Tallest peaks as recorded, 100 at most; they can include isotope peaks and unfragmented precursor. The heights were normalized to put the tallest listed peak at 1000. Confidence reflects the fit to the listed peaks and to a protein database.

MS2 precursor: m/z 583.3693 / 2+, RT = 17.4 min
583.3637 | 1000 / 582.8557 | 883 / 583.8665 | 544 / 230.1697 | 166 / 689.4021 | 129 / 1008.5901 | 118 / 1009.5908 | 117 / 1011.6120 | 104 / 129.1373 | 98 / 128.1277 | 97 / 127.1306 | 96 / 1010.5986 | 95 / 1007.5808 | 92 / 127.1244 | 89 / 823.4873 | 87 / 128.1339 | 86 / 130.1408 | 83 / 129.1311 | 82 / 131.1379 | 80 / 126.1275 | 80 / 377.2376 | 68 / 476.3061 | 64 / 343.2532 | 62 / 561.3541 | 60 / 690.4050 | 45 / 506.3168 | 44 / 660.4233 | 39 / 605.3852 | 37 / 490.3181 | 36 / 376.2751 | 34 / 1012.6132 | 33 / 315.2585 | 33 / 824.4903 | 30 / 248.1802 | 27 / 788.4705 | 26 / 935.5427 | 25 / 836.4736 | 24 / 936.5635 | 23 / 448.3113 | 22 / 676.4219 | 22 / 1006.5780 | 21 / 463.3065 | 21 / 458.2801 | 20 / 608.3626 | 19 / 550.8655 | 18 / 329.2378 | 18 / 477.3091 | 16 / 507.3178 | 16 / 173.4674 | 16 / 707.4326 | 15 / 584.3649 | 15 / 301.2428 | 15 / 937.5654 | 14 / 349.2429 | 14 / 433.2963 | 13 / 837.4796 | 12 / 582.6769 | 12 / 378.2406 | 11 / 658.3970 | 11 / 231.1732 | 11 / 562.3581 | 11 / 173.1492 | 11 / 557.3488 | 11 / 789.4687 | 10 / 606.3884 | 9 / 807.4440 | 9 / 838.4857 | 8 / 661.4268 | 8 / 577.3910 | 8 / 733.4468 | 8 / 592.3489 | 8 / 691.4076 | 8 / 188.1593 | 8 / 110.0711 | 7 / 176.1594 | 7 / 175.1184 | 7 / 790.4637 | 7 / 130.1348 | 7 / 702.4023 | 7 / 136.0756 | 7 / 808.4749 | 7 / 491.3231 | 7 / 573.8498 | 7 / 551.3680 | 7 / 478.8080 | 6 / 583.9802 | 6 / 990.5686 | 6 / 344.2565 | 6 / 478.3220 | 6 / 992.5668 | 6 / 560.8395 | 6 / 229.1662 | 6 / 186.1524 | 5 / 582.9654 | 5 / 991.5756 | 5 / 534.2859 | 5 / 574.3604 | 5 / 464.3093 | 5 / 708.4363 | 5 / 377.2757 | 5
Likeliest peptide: (tmt)-IYVAGGK(tmt)
Match probability: 0.99
Next best: none in contention
Modifications: a TMT 6/10/11-plex tag on the N-terminus and a TMT 6/10/11-plex tag on K7
Calculated monoisotopic mass: 1164.7272 Da
Intensity explained: 29%
Bonds covered: 6 of 6
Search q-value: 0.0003
Stretches of unproven order: none
Fragment matches: 230.1697: intact tag | 129.1373: tag reporter | 128.1277: tag reporter | 127.1306: tag reporter | 127.1244: tag reporter | 823.4873: y6 | 128.1339: tag reporter | 130.1408: tag reporter | 129.1311: tag reporter | 131.1379: tag reporter | 126.1275: tag reporter | 343.2532: b1 | 561.3541: y4 | 506.3168: b2 | 660.4233: y5 | 605.3852: b3 | 490.3181: y3 | 376.2751: y1 | 315.2585: a1 | 824.4903: y6 isotope | 676.4219: b4 | 507.3178: b2 isotope | 433.2963: y2 | 231.1732: intact tag isotope | 562.3581: y4 isotope | 606.3884: b3 isotope | 661.4268: y5 isotope | 577.3910: a3 | 733.4468: b5 | 130.1348: tag reporter | 136.0756: imm(Y) | 491.3231: y3 isotope | 344.2565: b1 isotope | 478.3220: a2 | 574.3604: parent-18^2 | 377.2757: y1 isotope

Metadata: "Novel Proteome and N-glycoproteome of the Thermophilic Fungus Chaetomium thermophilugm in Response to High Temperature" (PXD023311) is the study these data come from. The sample comes from Thermochaetoides thermophila. Sample details: strain: CGMCC 3.17990; material: mycelium; medium: CCM medium; time: 3 days growth; temperature: 30, 50 and 55 °C mixed in one TMT set; fraction: 6. Protease for the digest: trypsin. Data were collected with HCD fragmentation on Q Exactive Plus.